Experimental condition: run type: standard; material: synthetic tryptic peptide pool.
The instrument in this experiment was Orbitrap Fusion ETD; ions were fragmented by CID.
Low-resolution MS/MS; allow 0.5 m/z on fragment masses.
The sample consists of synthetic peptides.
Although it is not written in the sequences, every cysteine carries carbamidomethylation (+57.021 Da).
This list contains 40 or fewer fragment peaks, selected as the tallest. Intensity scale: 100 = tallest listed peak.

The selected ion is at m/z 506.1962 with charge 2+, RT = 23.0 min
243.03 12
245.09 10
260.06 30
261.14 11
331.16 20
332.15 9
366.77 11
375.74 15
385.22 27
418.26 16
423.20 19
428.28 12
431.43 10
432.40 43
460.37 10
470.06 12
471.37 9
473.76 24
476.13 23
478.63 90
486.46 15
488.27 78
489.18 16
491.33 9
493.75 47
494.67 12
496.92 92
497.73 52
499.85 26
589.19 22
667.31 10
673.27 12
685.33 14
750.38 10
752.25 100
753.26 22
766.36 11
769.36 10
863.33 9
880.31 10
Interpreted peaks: 476.13 y3 +HCC; 589.19 y4 +L; 752.25 y5 +Y; 880.31 y6 +Q; 260.06 b2 +MQ; 423.20 b3 +Y; 673.27 b5 +LH; 863.33 y6-NH3; 243.03 b2-NH3; 496.92 parent-H2O++; 753.26 y5 M+1
Sequences that fit: {"MQYLHCC": "99%"}
PTMs: only the fixed ones | Precursor mass error: +0.6 ppm | Matched intensity: 35% | Bonds covered: 5 of 6 | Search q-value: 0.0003 | Observed mass: 1010.378 Da | Order taken from the database: none